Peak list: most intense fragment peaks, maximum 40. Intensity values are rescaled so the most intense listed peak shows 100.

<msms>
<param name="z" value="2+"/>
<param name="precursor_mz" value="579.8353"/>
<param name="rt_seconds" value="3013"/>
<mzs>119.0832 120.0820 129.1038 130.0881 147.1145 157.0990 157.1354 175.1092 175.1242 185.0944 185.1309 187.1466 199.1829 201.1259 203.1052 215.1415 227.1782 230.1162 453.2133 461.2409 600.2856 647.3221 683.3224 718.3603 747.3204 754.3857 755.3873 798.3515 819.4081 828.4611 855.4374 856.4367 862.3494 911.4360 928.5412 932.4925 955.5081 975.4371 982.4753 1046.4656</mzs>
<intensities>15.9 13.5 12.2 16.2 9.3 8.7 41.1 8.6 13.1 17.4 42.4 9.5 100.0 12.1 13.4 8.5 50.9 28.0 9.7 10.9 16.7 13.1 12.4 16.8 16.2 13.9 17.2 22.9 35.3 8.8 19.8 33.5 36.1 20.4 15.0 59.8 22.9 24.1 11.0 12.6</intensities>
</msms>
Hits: {"LILTAWNAEK": 0.99}
Elemental formula: C54H87N13O15
Calculated mass: 1157.6445 Da
Mass error: +10.0 ppm
Explained intensity: 37%
Bond coverage: 6 of 9
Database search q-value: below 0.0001
Neutral mass: 1157.656 Da
Fragment matches: 147.1145 is y1, 461.2409 is y4, 647.3221 is y5, 718.3603 is y6, 819.4081 is y7, 932.4925 is y8, 227.1782 is b2, 129.1038 is y1-H2O, 130.0881 is y1-NH3, 199.1829 is a2
Another precursor seems to contribute: LALDM[+15.9949]FYDR, 2+, precursor 580.28. Ions: 185.1309 is b2, 453.2133 is y3, 600.2856 is y4, 747.3204 is y5, 862.3494 is y6, 975.4371 is y7

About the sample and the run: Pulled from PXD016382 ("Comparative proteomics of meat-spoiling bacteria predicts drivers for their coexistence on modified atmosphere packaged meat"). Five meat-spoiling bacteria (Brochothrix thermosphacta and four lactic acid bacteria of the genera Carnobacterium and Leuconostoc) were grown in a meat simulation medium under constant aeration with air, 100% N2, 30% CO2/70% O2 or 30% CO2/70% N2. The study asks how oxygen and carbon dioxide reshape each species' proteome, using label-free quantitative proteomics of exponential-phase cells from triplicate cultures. The sample: material: bacterial cells; medium: meat simulation medium; time: exponential growth phase. The proteins had been digested by trypsin. Run on Q Exactive HF-X, fragmented with HCD.